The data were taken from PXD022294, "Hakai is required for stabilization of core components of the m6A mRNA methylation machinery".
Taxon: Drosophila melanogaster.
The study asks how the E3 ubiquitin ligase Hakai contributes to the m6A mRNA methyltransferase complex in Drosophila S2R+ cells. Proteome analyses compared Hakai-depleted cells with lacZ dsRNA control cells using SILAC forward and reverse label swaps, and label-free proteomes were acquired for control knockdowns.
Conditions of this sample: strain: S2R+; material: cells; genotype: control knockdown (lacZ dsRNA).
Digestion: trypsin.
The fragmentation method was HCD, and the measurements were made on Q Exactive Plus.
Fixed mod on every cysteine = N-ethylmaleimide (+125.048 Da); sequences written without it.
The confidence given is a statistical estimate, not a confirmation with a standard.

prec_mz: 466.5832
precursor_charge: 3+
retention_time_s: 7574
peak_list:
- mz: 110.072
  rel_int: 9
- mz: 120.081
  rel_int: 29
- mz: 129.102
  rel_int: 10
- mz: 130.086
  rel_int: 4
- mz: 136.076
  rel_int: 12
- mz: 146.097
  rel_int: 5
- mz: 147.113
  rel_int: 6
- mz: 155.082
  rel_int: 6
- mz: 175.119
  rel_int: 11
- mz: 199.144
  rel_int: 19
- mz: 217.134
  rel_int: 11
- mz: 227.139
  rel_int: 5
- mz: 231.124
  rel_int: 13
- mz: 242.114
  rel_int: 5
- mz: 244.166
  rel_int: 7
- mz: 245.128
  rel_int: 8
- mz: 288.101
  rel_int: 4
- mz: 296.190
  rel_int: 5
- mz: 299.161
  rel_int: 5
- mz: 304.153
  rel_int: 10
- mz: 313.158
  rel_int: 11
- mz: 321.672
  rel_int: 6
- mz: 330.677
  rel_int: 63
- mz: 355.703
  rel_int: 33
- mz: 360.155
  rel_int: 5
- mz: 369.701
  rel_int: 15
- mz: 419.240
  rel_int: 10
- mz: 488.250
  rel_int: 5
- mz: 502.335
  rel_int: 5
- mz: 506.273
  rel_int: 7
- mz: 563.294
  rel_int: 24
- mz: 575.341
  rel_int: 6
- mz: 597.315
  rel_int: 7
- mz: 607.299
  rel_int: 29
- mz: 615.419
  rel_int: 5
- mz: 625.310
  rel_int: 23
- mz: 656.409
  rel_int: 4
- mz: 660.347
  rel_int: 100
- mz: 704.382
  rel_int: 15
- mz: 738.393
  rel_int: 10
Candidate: [+26.0157]-FADKHIPGSPFR
How sure: fairly high, 85%
Modified residues: an acetaldehyde adduct on the N-terminus
Precursor error: +1.9 ppm
Explained intensity: 72%
Backbone bonds with an ion: 9 of 11
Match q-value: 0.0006
From protein: Filamin-A (cher, Q9VEN1)
Location: 1008-1019
Stretches of unproven order: F1-A2, P10-F11
Identified fragments: 660.347 = y6, 330.677 = y6(2+), 607.299 = b5-18, 120.081 = F immonium, 563.294 = y5, 625.310 = b5, 369.701 = b6(2+), 217.134 = a2, 175.119 = y1, 313.158 = b5(2+), 419.240 = y3, 738.393 = b6, 304.153 = b5-18(2+), 110.072 = H immonium, 245.128 = b2, 506.273 = y4, 597.315 = a5, 321.672 = y6-18(2+), 155.082 = PG internal, 488.250 = b4, 242.114 = PGS internal, 146.097 = a1, 360.155 = b3